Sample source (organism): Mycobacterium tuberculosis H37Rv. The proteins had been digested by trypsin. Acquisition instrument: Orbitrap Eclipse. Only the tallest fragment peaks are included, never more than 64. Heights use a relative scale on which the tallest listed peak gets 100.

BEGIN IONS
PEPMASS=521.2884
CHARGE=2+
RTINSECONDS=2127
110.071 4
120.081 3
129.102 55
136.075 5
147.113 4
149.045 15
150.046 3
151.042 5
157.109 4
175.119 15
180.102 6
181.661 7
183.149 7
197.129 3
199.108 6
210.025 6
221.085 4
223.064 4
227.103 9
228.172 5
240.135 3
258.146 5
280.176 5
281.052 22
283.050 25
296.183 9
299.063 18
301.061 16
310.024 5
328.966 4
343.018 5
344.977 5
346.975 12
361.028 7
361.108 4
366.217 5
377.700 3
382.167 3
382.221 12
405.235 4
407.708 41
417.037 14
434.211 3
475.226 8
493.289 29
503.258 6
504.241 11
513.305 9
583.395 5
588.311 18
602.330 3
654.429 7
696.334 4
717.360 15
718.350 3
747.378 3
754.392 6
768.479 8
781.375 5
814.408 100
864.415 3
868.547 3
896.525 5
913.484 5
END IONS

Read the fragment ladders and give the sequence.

Neutral precursor mass: 1040.562 Da, from m/z 521.2884 at charge 2+.

Series: y; read from: C-terminus; start: water plus a proton (19.018):
y1 175.119: +156.101 = R
y 475.226: +300.107 = a gap that may be H + Y, or N + W (this step gives no order)
y 588.311: +113.085 = L/I
y 717.360: +129.049 = E
y 814.408: +97.048 = P
y 913.484: +99.076 = V
Remainder from the last y ion to MH+: 128.09 = K

What the steps support is KVPEL<gap 300.107>R; they leave the rest open. Each L may be isoleucine.

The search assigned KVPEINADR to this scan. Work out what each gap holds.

300.107 = NAD (calculated 300.107)
The peptide's calculated mass is 1040.561 Da.

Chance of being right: 0.99
Peaks accounted for: 175.119 is y1; 475.226 is y4; 588.311 is y5; 717.360 is y6; 814.408 is y7; 407.708 is y7^2; 913.484 is y8; 228.172 is b2; 157.109 is y1-H2O